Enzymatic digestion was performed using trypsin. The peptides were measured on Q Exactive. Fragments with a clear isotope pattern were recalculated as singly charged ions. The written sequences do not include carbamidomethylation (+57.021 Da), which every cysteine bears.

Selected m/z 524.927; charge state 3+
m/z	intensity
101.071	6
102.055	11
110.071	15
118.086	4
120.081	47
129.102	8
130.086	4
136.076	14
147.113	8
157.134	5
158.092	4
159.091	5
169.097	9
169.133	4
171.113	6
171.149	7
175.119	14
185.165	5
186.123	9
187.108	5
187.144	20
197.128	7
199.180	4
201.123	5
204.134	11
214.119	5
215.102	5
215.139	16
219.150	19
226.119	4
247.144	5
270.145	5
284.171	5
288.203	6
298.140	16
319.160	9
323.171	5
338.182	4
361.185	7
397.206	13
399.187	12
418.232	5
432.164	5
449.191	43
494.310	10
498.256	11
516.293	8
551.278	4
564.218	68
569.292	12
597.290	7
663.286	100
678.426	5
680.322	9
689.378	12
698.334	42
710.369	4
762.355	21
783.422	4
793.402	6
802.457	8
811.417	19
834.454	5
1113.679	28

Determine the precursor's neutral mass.
From (m/z − 1.00728) × 3 we get 1571.759 Da.

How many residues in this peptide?
Residues: 14.

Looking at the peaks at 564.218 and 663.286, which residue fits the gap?
Observed difference: 99.068. Matching residue: valine (V). Residue mass: 99.068.

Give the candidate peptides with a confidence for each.
TPAEVAELVVDNCR - 0.99

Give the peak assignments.
102.055 immonium E; 158.092 y1-NH3; 169.097 internal PA; 171.113 a2; 175.119 y1; 187.108 internal VD-CO; 215.102 internal VD; 270.145 b3; 298.140 internal PAE; 397.206 internal PAEV; 399.187 b4; 432.164 y3-NH3; 449.191 y3; 498.256 b5; 551.278 b6-H2O; 564.218 y4; 569.292 b6; 597.290 internal PAEVAE; 663.286 y5; 680.322 b7-H2O; 698.334 b7; 762.355 y6; 783.422 a8; 793.402 b8-H2O; 811.417 b8

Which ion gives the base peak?
The m/z 663.286 peak is y5, meaning the last 5 residues (VDNCR), charge 1+.

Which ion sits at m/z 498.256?
m/z 498.256 represents b5, namely the first 5 residues (TPAEV), charge 1+.

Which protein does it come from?
Acidic leucine-rich nuclear phosphoprotein 32 family member E (anp32e, Q6NUW5), residues 15 to 28.

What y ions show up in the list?
y1, y3, y4, y5 and y6.